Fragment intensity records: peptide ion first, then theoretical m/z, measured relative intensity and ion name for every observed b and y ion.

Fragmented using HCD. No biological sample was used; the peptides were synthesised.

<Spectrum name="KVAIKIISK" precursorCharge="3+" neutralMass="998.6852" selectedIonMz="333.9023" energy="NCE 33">
<x>147.113 228.171 234.145 294.708 299.208 347.229 351.250 386.768 412.292 436.302 460.313 540.387 588.408 701.492 772.529</x>
<int>49 5 100 2 14 42 2 5 9 2 21 5 14 5 5</int>
<ion>"y1" "b2" "y2" "y5(2+)" "b3" "y3" "y6(2+)" "y7(2+)" "b4" "y8(2+)" "y4" "b5" "y5" "y6" "y7"</ion>
</Spectrum>

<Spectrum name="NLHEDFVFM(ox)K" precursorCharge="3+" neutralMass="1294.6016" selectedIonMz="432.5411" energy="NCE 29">
<x>147.113 221.112 270.646 294.148 305.135 365.193 441.217 494.236 534.745 540.285 609.263 687.353 756.331 802.380 855.400 931.423</x>
<int>11 5 5 24 2 8 100 5 6 22 35 2 28 2 2 2</int>
<ion>"y1" "y3(2+)" "y4(2+)" "y2" "b5(2+)" "b3" "y3" "b4" "y8(2+)" "y4" "b5" "y5" "b6" "y6" "b7" "y7"</ion>
</Spectrum>

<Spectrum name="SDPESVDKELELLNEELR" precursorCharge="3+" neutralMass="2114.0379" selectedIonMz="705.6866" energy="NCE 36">
<x>175.119 203.066 288.203 300.119 417.246 429.162 516.194 546.288 660.331 693.385 750.899 773.415 785.386 800.433 843.949 886.499 908.470 956.997 987.427 1015.542 1100.511 1128.626 1229.553 1257.668 1385.763 1500.790</x>
<int>25 14 33 2 19 4 2 24 100 3 3 70 9 2 6 43 4 5 6 33 4 23 5 15 4 4</int>
<ion>"y1" "b2" "y2" "b3" "y3" "b4" "b5" "y4" "y5" "y11(2+)" "y12(2+)" "y6" "b14(2+)" "y13(2+)" "y14(2+)" "y7" "y15(2+)" "y16(2+)" "b9" "y8" "b10" "y9" "b11" "y10" "y11" "y12"</ion>
</Spectrum>

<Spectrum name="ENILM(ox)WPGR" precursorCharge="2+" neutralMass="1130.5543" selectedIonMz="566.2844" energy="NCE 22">
<x>175.119 232.140 244.093 329.193 331.658 357.177 388.200 444.742 470.261 501.763 515.273 617.296 662.308 775.392 803.376 888.476</x>
<int>3 8 34 92 3 31 22 12 10 5 100 12 77 77 9 22</int>
<ion>"y1" "y2" "b2" "y3" "y5(2+)" "b3" "y6(2+)" "y7(2+)" "b4" "y8(2+)" "y4" "b5" "y5" "y6" "b6" "y7"</ion>
</Spectrum>

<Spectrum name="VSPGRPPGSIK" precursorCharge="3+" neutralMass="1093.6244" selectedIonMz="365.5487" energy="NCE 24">
<x>147.113 187.108 406.243 454.769 498.285 598.356</x>
<int>4 13 5 100 22 2</int>
<ion>"y1" "b2" "y8(2+)" "y9(2+)" "y10(2+)" "y6"</ion>
</Spectrum>

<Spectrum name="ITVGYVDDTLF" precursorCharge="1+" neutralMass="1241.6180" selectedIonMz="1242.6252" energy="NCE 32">
<x>215.139 279.170 314.207 371.229 534.292 633.361 748.388 863.415 964.462 1077.546</x>
<int>65 17 11 81 100 30 24 28 28 6</int>
<ion>"b2" "y2" "b3" "b4" "b5" "b6" "b7" "b8" "b9" "b10"</ion>
</Spectrum>

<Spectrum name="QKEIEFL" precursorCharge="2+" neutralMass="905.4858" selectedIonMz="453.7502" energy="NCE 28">
<x>132.102 279.170 386.203 388.203 499.287 628.330 775.398 778.435</x>
<int>100 64 10 9 5 28 23 5</int>
<ion>"y1" "y2" "b3" "b6(2+)" "b4" "b5" "b6" "y6"</ion>
</Spectrum>

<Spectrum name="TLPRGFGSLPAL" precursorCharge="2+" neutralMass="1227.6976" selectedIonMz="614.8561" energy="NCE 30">
<x>132.102 203.139 215.139 300.192 408.722 413.276 465.264 468.293 500.308 507.790 513.790 549.309 672.383 729.404 816.436 929.520 1014.573 1097.610</x>
<int>4 6 8 100 1 3 2 1 2 2 5 1 2 2 13 95 19 5</int>
<ion>"y1" "y2" "b2" "y3" "b8(2+)" "y4" "b9(2+)" "b4" "y5" "y10(2+)" "b10(2+)" "b11(2+)" "b6" "b7" "b8" "b9" "y10" "b11"</ion>
</Spectrum>

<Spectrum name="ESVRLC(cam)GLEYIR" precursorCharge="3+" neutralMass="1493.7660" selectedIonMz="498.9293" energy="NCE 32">
<x>175.119 217.082 226.137 288.203 451.266 455.726 472.251 580.309 590.319 639.853 683.369 693.393 750.414 802.388 910.445 915.472 1023.529</x>
<int>34 2 2 14 59 1 2 100 21 26 27 14 34 7 6 2 2</int>
<ion>"y1" "b2" "y3(2+)" "y2" "y3" "y7(2+)" "b4" "y4" "y9(2+)" "y10(2+)" "y11(2+)" "y5" "y6" "b7" "y7" "b8" "y8"</ion>
</Spectrum>

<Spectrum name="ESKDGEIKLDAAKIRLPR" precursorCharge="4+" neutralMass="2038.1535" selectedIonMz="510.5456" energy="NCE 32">
<x>175.119 217.082 272.172 384.912 385.256 427.290 427.610 460.204 462.809 465.305 517.225 520.322 527.326 565.669 576.864 608.367 637.378 640.912 646.268 697.454 759.352 790.486 847.999</x>
<int>4 2 2 5 5 4 19 2 39 28 2 69 17 23 100 12 6 24 4 3 2 1 2</int>
<ion>"y1" "b2" "y2" "y10(3+)" "y3" "y7(2+)" "y11(3+)" "b4" "y8(2+)" "y12(3+)" "b5" "y9(2+)" "y14(3+)" "y15(3+)" "y10(2+)" "y16(3+)" "y17(3+)" "y11(2+)" "b6" "y12(2+)" "b7" "y14(2+)" "y15(2+)"</ion>
</Spectrum>